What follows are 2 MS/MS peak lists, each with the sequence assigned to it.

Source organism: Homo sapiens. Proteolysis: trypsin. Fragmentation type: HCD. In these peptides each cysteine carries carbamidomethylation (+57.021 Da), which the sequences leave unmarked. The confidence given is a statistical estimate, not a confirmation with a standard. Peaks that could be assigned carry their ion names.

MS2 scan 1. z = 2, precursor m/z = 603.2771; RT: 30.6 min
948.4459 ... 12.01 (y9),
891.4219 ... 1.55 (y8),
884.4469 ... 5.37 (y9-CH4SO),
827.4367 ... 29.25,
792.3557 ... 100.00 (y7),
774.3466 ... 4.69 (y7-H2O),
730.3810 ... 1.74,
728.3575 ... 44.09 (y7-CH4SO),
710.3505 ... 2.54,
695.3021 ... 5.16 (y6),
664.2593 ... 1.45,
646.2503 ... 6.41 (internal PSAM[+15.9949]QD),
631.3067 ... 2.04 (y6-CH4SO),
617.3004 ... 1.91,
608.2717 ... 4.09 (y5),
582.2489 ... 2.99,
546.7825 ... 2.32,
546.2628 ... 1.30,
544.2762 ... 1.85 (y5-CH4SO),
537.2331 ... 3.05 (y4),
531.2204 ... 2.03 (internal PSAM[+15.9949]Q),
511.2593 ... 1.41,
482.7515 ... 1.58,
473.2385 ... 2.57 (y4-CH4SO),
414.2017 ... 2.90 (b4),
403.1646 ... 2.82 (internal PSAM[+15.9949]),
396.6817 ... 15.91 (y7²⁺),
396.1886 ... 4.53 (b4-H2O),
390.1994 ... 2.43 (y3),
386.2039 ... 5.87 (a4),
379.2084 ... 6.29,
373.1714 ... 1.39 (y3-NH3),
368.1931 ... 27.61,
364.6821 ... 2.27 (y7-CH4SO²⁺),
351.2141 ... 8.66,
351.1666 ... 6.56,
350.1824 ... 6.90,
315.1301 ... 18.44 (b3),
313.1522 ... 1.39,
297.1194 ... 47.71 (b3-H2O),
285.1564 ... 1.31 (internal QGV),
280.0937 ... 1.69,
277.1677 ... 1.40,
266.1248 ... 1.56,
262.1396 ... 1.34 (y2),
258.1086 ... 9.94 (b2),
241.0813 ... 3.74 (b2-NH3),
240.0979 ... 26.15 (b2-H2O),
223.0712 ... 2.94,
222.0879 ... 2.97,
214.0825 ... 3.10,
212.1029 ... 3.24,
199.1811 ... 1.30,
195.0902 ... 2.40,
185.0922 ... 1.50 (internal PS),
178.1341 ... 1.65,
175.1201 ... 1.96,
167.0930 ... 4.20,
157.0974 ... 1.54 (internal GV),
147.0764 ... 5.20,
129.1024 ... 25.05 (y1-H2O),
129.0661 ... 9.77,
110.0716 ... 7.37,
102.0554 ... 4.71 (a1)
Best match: EQGVPSAM[+15.9949]QDK
Conf.: 0.99

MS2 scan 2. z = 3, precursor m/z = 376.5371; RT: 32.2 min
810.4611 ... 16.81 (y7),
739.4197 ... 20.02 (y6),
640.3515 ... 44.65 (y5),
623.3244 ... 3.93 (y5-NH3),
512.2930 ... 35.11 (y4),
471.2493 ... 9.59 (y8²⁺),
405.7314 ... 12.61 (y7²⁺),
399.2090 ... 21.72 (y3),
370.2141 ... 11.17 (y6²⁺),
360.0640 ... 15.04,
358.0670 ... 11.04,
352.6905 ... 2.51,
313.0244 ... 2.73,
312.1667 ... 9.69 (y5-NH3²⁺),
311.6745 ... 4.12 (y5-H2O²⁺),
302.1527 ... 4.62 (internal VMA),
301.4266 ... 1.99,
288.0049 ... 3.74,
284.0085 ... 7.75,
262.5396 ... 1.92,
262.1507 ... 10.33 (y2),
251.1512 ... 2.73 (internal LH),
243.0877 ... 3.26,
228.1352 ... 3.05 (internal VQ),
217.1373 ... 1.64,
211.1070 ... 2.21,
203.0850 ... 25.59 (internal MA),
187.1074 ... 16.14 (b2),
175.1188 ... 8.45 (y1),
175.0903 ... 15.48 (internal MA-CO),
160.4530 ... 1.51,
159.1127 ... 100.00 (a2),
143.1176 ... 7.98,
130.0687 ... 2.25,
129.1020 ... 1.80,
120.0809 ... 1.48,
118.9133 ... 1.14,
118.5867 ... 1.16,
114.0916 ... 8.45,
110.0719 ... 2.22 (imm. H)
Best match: SVMAVQLHSR
Conf.: 0.99